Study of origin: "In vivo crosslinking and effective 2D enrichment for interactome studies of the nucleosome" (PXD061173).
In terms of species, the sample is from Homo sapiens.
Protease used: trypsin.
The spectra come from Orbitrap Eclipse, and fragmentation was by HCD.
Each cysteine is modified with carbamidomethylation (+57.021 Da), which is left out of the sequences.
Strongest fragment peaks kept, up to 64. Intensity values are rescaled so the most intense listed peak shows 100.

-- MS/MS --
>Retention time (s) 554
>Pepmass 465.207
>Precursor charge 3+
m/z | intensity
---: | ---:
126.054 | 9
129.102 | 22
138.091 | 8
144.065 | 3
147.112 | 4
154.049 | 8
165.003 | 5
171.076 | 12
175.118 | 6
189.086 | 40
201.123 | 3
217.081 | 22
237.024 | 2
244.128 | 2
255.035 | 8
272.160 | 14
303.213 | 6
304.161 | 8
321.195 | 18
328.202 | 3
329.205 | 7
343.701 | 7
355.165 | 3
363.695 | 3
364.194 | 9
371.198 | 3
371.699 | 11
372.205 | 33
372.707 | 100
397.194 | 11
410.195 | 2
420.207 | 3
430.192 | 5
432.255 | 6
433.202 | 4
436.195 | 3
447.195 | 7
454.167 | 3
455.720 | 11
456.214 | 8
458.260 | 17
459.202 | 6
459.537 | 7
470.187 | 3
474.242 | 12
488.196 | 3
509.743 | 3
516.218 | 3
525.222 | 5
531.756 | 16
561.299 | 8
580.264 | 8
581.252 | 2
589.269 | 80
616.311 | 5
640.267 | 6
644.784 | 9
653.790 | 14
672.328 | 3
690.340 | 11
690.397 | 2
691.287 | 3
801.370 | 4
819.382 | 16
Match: SEDDKEEEERK
Match confidence: 99%
Alternative assignments: none close
Modifications: none
Formula: C54H88N16O27
Calculated monoisotopic mass: 1392.6005 Da
Intensity explained: 44%
Cleavages seen: 10 of 10
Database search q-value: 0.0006
Precursor neutral mass: 1392.599 Da
Residues the ladder does not order: none
Peaks accounted for: y1+ (147.112) | y2+ (303.213) | y3+ (432.255) | y4+ (561.299) | y5+ (690.340) | y6+ (819.382) | y6++ (410.195) | y7++ (474.242) | y8++ (531.756) | y9++ (589.269) | y10++ (653.790) | y10+++ (436.195) | b2+ (217.081) | y1-H2O+ (129.102) | y5-H2O+ (672.328) | y6-H2O+ (801.370) | y9-H2O++ (580.264) | y10-H2O++ (644.784) | a2+ (189.086) | precursor-H2O+++ (459.202) | internal EDDK (488.196) | precursor-H2O+++ iso1 (459.537)